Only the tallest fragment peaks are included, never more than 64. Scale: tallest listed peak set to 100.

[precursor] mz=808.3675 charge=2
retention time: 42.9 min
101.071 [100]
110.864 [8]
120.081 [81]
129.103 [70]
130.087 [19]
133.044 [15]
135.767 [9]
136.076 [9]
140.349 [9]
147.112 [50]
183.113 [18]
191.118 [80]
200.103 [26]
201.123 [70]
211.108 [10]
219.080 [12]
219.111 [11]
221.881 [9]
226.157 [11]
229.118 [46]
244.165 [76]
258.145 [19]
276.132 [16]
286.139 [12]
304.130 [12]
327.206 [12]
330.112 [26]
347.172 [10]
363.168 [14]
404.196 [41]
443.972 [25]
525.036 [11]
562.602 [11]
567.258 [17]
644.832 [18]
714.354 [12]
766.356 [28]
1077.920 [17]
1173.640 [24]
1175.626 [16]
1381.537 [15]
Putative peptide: AFQAM(+15.99)ADVAQYC(+57.02)PK, probability 99%
Modified residues: oxidation on M5 and carbamidomethylation on C12; Chemical formula: C70H106N18O22S2; Precursor mass error: +2.1 ppm; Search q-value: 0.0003; From protein: Probable sugar-binding periplasmic protein (FUT82_15225, A0A0B7GUY2); Residues: 230-243
Peak annotations: 101.071 = imm(Q) | 120.081 = imm(F) | 129.103 = y1-H2O+ | 130.087 = y1-NH3+ | 133.044 = imm(C(cam)) | 136.076 = imm(Y) | 147.112 = y1+ | 191.118 = a2+ | 219.111 = b2+ | 226.157 = y2-H2O+ | 244.165 = y2+ | 286.139 = internal ADV | 347.172 = b3+ | 363.168 = internal AQY | 404.196 = y3+ | 567.258 = y4+ | 766.356 = y6+

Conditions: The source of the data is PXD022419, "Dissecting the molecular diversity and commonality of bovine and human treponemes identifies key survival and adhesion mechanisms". Experimental condition: material: cell pellet. For digestion, trypsin was used. Instrument for these spectra: Q Exactive.